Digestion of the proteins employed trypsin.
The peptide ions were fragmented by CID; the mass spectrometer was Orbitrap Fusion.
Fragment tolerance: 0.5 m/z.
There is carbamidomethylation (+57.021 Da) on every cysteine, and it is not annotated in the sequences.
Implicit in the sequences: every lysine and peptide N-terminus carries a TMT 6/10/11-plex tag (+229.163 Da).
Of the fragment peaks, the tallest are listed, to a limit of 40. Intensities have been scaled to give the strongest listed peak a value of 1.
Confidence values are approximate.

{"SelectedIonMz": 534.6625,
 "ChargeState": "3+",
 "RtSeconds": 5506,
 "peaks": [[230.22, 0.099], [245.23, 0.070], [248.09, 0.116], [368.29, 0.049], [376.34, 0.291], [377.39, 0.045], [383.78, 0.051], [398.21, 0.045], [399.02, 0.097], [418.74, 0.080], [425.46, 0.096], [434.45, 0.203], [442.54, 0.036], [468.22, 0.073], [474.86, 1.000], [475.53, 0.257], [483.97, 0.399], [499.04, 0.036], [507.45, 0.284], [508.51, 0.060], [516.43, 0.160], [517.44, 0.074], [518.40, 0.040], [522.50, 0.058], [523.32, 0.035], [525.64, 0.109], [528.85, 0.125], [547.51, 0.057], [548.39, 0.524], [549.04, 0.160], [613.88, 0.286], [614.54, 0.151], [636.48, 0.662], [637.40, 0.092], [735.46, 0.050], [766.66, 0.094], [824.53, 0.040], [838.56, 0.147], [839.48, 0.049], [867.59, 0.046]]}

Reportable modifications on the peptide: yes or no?
Negative.

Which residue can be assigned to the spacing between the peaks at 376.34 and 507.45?
The residue matching the gap of 131.11 is methionine (M), residue mass 131.04.

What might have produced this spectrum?
VIPQVTVEMK (99%)

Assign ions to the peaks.
368.29 (y(4)++); 376.34 (y(1)); 377.39 (y(1) isotope); 383.78 (b(5)++); 418.74 (y(5)++); 425.46 (b(6)-H2O++ or b(2)-NH3); 434.45 (b(6)++); 442.54 (b(2)); 474.86 (b(7)-H2O++); 483.97 (b(7)++); 507.45 (y(2)); 508.51 (y(2) isotope); 528.85 (precursor-H2O+++); 548.39 (b(8)++); 613.88 (b(9)++); 636.48 (y(3)); 735.46 (y(4)); 766.66 (b(5)); 867.59 (b(6))

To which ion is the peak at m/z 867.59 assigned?
m/z 867.59 represents b(6), namely the first 6 residues (VIPQVT), charge 1+.

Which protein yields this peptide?
DNA topoisomerase 2-alpha (Top2a, Q01320), residues 1217 to 1226.